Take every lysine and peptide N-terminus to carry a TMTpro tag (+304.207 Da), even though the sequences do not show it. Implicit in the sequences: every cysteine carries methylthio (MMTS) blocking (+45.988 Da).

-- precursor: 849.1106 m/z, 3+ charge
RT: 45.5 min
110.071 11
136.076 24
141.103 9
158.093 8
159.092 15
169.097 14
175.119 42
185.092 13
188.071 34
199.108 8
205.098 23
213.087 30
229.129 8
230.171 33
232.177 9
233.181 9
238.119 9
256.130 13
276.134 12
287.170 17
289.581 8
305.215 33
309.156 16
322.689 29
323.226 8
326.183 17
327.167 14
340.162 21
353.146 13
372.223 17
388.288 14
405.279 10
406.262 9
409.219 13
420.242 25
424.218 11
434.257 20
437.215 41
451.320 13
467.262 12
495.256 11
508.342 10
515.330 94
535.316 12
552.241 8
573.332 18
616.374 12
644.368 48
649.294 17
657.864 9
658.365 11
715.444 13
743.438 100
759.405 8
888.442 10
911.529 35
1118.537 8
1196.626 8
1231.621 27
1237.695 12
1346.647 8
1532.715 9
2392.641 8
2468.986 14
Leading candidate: EFKGEDLTEEEDGGIIR
Estimated confidence: very strong, 98%
Runners-up: none
Modified residues: only the fixed ones; Chemical formula: C98[13C]14H179N23[15N]4O39; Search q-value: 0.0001; Protein: Peptidyl-prolyl cis-trans isomerase FKBP4 (FKBP4, Q02790); Specificity: one end was not made by the enzyme; Order not shown by the fragments: F2-K3, G4-E5, T8-E9, E11-D12, G13-I16
What each peak is:
ion	m/z
y1+	175.119
y5+	515.330
y7+	759.405
y8+	888.442
y10+	1118.537
y11+	1231.621
y12+	1346.647
y14+	1532.715
b1+	434.257
b6++	657.864
y1-NH3+	158.093
a1+	406.262
intact tag	305.215
b6++ isotope	658.365

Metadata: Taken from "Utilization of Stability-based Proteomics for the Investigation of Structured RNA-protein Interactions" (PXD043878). Species of origin: Homo sapiens. Recorded for this sample: strain: LNCaP; material: nuclear lysate. The protease used was trypsin. Recorded with HCD fragmentation (instrument: Orbitrap Exploris 480).